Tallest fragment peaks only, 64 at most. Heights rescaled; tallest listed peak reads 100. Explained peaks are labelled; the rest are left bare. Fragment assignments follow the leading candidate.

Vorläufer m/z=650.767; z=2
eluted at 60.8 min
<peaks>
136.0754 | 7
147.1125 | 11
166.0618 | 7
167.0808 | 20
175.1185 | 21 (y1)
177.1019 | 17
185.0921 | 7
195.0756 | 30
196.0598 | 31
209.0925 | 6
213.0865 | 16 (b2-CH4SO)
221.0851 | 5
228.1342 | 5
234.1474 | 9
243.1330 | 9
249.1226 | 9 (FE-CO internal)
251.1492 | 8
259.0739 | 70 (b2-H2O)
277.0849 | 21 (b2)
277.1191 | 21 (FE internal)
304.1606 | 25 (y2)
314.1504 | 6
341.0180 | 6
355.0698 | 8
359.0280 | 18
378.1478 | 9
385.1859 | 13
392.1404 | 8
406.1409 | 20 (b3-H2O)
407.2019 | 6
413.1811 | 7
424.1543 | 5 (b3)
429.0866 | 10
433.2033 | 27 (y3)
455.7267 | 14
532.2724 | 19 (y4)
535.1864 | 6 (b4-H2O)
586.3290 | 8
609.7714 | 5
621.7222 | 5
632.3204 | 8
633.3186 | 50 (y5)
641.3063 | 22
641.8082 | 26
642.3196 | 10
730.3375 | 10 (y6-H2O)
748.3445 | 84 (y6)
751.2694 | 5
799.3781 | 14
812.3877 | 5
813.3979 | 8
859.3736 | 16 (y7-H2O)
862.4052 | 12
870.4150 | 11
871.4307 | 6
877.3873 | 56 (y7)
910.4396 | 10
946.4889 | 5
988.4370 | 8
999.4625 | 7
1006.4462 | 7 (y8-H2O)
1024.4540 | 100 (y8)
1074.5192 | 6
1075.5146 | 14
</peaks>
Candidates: {"EM(ox)FEDTVEER": "99%"}
Modified residues: oxidation on M2
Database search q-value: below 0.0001
Organism: Cricetulus griseus
Measured neutral mass: 1299.519 Da
Residues whose order the peaks leave open: E1-M2

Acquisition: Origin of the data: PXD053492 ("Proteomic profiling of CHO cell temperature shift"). Sample origin: Cricetulus griseus. Recorded for this sample: strain: CHO-K1 (monoclonal antibody producing); material: cells; medium: SFM-II; treatment: temperature shift to 31 °C. Proteolysis was carried out with trypsin. Acquired on Orbitrap Eclipse with HCD.